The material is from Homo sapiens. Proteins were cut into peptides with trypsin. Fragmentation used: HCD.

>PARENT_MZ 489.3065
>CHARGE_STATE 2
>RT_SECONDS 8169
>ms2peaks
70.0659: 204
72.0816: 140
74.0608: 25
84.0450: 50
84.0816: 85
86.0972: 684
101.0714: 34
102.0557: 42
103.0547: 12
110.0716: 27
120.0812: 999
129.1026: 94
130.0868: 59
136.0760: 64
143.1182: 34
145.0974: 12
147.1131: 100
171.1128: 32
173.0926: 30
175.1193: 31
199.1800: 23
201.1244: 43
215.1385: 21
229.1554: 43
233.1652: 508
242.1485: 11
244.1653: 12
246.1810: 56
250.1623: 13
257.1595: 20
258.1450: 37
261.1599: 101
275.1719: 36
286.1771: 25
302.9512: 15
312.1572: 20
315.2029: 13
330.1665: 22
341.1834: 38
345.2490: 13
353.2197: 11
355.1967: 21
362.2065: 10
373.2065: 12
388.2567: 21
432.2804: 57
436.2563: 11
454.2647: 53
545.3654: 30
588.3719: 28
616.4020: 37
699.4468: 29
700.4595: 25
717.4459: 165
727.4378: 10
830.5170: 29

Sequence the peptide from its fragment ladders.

Precursor record: m/z 489.3065 | charge 2+ | neutral mass 976.598 Da.

Reading the y ions from the C-terminus, with water plus a proton (19.018) as the start:
y1 147.1131: +128.0953 = K
y2 246.1810: +99.0679 = V
y3 345.2490: +99.0680 = V
y4 432.2804: +87.0314 = S
y5 545.3654: +113.0850 = L/I
y6 616.4020: +71.0366 = A
y7 717.4459: +101.0439 = T
What is left from the last y ion to MH+: 260.16 = a gap (could be F + L/I, in either order)

b ions: N-terminus first, starting mass one proton (1.007):
b2 261.1599: +260.1526 = a gap (could be F + L/I, in either order)
b3 362.2065: +101.0466 = T

Together the steps give [gap 260.1526]TALSVVK, with each open stretch written as its mass. I and L are not distinguished.

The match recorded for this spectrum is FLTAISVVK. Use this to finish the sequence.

- FL: calculated 260.152, observed 260.1526
Calculated mass 976.596 Da; observed 976.598 Da.

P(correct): 99%
Assignments: 147.11 is y1, 246.18 is y2, 345.25 is y3, 432.28 is y4, 545.37 is y5, 616.40 is y6, 717.45 is y7, 261.16 is b2, 362.21 is b3, 129.10 is y1-18, 130.09 is y1-17, 229.16 is y2-17, 233.17 is a2, 145.10 is int TA-28, 173.09 is int TA, 201.12 is int IS, 215.14 is int LT, 286.18 is int LTA, 373.21 is int TAIS, 72.08 is V immonium, 74.06 is T immonium, 84.08 is K-17 immonium, 86.10 is L/I immonium, 120.08 is F immonium